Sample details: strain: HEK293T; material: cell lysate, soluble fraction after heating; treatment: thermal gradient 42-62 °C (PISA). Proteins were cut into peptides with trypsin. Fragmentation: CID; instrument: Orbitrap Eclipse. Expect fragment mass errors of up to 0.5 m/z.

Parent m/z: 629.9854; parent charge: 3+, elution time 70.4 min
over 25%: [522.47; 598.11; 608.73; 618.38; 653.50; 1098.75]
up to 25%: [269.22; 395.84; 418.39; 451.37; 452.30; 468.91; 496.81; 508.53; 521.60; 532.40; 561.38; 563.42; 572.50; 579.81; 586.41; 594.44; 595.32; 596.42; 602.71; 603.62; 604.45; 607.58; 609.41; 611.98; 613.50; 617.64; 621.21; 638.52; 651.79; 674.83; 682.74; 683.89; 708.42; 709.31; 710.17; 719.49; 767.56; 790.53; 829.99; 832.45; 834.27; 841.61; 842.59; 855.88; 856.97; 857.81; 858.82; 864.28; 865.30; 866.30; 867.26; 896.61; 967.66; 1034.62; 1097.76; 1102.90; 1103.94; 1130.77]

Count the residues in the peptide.
Number of residues: 10.

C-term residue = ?
Lysine [K].

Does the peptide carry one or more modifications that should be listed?
Yes, the peptide carries a TMTpro tag on the N-terminus, oxidation on M2 and a TMTpro tag on K10.

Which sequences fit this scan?
[+304.2071]-WM[+15.9949]EEAMHMAK[+304.2071]
Confidence: 0.98

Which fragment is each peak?
- y2, 522.47
- b7++, 618.38
- b6, 1098.75
- y3, 653.50
- b8++, 683.89
- y1, 451.37
- y4++, 395.84
- y4, 790.53
- b9++, 719.49
- b7-H2O++, 609.41
- b5, 967.66
- b4, 896.61
- y7++, 561.38
- y1 13C, 452.30
- b3, 767.56
- b2, 638.52
- y6++, 496.81

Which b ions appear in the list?
b2, b3, b4, b5, b6, b7, b8 and b9.